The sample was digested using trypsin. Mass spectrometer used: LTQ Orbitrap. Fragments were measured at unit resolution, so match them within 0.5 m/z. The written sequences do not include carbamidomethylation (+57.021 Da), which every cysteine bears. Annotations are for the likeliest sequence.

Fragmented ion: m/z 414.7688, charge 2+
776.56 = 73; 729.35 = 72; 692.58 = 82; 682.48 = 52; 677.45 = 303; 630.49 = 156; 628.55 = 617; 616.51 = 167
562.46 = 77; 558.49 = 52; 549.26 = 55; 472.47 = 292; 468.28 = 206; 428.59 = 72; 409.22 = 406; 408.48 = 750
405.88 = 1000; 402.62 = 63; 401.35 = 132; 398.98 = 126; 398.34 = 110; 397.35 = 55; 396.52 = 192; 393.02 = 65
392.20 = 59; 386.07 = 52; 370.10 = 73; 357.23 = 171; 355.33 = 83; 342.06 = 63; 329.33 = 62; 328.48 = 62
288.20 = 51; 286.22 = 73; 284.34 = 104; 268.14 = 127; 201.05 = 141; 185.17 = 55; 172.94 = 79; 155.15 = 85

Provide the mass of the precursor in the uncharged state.
827.523 Da [(m/z − 1.00728) × 2].

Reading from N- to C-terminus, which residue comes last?
R, that is, arginine.

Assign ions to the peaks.
288.20 y2+ +LR
401.35 y3+ +I
472.47 y4+ +A
286.22 y5++ +V
628.55 y6+ +G
201.05 b2+ +VT
357.23 b4+ +GV
329.33 a4+
405.88 p-H2O++

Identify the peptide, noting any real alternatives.
VTGVAILR
Confidence: very strong, 99%

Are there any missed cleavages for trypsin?
It has none.

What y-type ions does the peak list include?
y2, y3, y4, y5 and y6.

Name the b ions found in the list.
b2 and b4.